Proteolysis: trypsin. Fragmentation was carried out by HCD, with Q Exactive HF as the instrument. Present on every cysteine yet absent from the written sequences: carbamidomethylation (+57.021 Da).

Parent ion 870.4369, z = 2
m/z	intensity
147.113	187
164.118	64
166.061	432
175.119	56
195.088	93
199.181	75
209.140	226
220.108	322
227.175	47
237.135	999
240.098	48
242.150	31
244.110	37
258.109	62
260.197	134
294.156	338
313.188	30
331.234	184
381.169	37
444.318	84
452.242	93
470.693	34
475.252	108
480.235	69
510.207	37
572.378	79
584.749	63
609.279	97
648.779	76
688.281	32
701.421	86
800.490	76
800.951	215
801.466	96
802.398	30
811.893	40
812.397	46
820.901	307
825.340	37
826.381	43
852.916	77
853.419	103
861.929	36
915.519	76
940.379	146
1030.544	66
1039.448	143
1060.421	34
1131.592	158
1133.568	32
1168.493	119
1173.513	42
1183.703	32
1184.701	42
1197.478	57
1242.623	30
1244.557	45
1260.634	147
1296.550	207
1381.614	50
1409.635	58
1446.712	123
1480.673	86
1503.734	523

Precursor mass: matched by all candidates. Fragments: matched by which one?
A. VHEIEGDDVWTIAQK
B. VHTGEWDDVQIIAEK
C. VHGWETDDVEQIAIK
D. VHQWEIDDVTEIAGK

The answer is C. b and y ions with a match: 4 for A, 12 for B, 27 for C and 4 for D.

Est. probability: 0.99
Fragment matches:
237.135,b2
1503.734,y13
294.156,b3
820.901,y14^2
209.140,a2
1296.550,b11
147.113,y1
331.234,y3
1131.592,y10
1260.634,y11
940.379,b8
1039.448,b9
260.197,y2
1446.712,y12
1168.493,b10
609.279,b5
452.242,a4
195.088,HG internal
1480.673,b13
701.421,y6
444.318,y4
572.378,y5
915.519,y8
648.779,b11^2
800.490,y7
480.235,b4
1030.544,y9
584.749,b10^2
258.109,EQ internal
1409.635,b12
240.098,EQ-H2O internal
812.397,y14-H2O^2 M+1
811.893,y14-H2O^2
381.169,HGW internal
510.207,HGWE internal
244.110,GW internal
861.929,p-NH3^2
470.693,b8^2
242.150,QI internal
1242.623,y11-H2O
313.188,QIA internal